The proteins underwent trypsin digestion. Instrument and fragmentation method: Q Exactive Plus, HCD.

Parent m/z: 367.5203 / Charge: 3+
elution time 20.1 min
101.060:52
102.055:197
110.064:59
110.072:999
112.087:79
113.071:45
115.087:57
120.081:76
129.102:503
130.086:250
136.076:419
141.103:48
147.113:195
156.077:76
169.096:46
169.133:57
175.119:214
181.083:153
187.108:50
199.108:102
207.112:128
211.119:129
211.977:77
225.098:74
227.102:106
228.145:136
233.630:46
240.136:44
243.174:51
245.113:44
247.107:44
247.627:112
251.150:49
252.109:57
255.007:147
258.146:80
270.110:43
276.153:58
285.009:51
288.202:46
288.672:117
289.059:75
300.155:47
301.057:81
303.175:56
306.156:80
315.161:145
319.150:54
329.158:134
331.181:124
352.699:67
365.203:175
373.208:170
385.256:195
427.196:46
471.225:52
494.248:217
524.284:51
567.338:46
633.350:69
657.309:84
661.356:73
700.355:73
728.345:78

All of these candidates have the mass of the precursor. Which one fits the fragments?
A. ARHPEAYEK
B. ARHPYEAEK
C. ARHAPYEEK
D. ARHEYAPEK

Choose D, ARHEYAPEK. Match counts for b and y ions: 4 for A, 4 for B, 4 for C and 11 for D.

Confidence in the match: 0.99
Annotation: 102.055 [imm(E)], 110.072 [imm(H)], 112.087 [imm(R-NH3)], 129.102 [y1-H2O+], 130.086 [y1-NH3+], 136.076 [imm(Y)], 141.103 [internal AP-CO], 147.113 [y1+], 169.096 [internal AP], 187.108 [y3++], 199.108 [internal PE-CO], 211.119 [b2-NH3+], 227.102 [internal PE], 228.145 [b2+], 247.627 [b4++], 258.146 [y2-H2O+], 276.153 [y2+], 329.158 [b5++], 365.203 [b3+], 373.208 [y3+], 494.248 [b4+], 657.309 [b5+], 700.355 [a6+], 728.345 [b6+]